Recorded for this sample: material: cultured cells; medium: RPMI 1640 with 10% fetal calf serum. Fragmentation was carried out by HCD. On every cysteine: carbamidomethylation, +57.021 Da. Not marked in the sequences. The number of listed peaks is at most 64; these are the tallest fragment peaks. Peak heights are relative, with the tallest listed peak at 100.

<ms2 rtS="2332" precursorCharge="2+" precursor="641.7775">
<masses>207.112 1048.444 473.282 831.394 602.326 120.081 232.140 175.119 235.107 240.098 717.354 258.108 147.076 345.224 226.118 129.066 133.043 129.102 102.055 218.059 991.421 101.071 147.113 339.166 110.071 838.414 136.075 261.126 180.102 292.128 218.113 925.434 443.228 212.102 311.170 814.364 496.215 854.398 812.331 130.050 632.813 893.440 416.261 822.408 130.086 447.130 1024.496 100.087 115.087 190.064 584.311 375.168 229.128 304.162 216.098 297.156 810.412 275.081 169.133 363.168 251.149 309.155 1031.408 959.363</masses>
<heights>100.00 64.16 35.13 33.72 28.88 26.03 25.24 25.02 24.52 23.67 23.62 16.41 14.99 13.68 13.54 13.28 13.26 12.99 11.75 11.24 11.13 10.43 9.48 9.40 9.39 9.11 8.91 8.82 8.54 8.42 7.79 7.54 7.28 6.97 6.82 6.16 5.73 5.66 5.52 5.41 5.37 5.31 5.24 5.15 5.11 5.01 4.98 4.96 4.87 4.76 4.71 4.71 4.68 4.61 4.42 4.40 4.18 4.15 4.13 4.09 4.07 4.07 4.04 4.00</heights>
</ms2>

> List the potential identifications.
SFGCNDEGALGR 99%

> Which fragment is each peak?
101.071 int. GA-CO, 102.055 immonium E, 120.081 immonium F, 129.066 int. GA, 133.043 immonium C(cam), 175.119 y1, 190.064 int. GC-CO, 207.112 a2, 218.059 int. GC, 232.140 y2, 235.107 b2, 240.098 int. EGA-H2O, 258.108 int. EGA, 275.081 int. CN, 292.128 b3, 345.224 y3, 416.261 y4, 447.130 int. GCND, 473.282 y5, 496.215 y9²⁺, 584.311 y6-H2O, 602.326 y6, 717.354 y7, 814.364 y8-NH3, 831.394 y8, 991.421 y9, 1048.444 y10